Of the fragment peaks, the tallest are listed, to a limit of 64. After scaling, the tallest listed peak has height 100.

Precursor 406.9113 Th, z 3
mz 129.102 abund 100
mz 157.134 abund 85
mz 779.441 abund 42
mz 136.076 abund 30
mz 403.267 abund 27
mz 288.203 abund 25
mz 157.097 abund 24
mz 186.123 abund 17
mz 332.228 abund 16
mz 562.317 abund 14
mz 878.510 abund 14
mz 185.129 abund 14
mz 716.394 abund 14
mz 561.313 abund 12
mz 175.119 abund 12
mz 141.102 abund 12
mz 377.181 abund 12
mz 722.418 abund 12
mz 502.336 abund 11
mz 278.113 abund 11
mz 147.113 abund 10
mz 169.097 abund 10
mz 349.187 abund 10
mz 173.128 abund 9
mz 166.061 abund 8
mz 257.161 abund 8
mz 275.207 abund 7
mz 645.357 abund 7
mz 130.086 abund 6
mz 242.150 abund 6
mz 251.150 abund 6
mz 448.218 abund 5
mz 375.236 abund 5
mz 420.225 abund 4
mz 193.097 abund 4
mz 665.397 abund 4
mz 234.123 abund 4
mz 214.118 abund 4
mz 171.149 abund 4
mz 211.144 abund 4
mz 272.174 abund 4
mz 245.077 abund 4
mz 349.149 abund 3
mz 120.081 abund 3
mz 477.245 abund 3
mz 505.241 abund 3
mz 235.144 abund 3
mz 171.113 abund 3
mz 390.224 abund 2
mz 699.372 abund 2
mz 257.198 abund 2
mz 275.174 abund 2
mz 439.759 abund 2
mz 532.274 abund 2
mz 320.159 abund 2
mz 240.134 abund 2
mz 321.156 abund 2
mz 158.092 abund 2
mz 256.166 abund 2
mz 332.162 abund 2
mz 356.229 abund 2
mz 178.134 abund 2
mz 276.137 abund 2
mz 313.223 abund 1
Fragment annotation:
m/z 147.113: y1+ +K
m/z 275.207: y2+ +K
m/z 332.228: y3+ +G
m/z 403.267: y4+ +A
m/z 502.336: y5+ +V
m/z 665.397: y6+ +Y
m/z 722.418: y7+ +G
m/z 779.441: y8+ +G
m/z 390.224: y8++
m/z 878.510: y9+ +V
m/z 439.759: y9++
m/z 185.129: b2+ +AI
m/z 242.150: b3+ +G
m/z 129.102: y1-H2O+
m/z 130.086: y1-NH3+
m/z 257.198: y2-H2O+
m/z 157.134: a2+
m/z 157.097: GV internal
m/z 171.113: IG internal
m/z 186.123: GK internal
m/z 214.118: VGG internal
m/z 256.166: GVV internal
m/z 257.161: AGK internal
m/z 278.113: GGY internal
m/z 320.159: GYV internal
m/z 356.229: VAGK internal
m/z 377.181: VGGY internal
m/z 136.076: Imm-Y
Candidate sequences:
1) AIGVVGGYVAGKK - very strong
Modifications: none; Monoisotopic mass: 1217.7132 Da; Intensity explained: 69%; Protein: 8-amino-7-oxononanoate synthase (TDE_2194, Q73KM3); Taxon: Treponema denticola; Neutral mass: 1217.712 Da

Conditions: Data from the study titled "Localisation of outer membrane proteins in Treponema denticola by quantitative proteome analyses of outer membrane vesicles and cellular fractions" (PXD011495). The material is from Treponema denticola ATCC 35405. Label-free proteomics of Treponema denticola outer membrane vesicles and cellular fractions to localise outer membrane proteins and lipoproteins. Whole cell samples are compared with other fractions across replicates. Recorded for this sample: strain: ATCC 35405. Proteins were digested with trypsin. Measurements were performed with Q Exactive as the instrument.